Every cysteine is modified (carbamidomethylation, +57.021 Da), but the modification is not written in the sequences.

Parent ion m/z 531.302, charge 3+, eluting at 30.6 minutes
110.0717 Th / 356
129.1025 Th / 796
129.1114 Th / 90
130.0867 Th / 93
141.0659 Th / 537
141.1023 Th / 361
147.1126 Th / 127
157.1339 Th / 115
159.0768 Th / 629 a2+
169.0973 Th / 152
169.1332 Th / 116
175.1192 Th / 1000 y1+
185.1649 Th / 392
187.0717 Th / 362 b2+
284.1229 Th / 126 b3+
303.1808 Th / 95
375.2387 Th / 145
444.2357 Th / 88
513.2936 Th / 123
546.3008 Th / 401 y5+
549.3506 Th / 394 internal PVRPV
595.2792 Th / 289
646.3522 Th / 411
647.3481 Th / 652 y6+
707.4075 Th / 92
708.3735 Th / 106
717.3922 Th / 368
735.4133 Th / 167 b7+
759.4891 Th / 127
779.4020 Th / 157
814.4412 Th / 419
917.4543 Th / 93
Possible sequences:
- GEPVRPVPLTGTVNR: very likely, 90%
Modifications: none; Calculated monoisotopic mass: 1590.8842 Da; Intensity explained: 40%; Bond coverage: 6 of 14; Measured neutral mass: 1590.884 Da; Residues the ladder does not order: G1-E2, V4-V7, P8-L9, G11-N14
Likely interfering peptide: ETHQVLAPADGVVTR, 3+, precursor 531.62. Ions: y3+ 375.2387, y6+ 646.3522, b6+ 708.3735, y7+ 717.3922, b7+ 779.4020, y8+ 814.4412

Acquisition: The sample derives from Microbacterium sp. Proteins were separated by SDS-PAGE, gel bands were excised and digested with trypsin, and peptides were analysed by nanoLC-MS/MS with a 180-min gradient on a Q Exactive HF. Sample conditions: strain: HG3. The digesting enzyme was trypsin. Measurements were performed with Q Exactive HF as the instrument.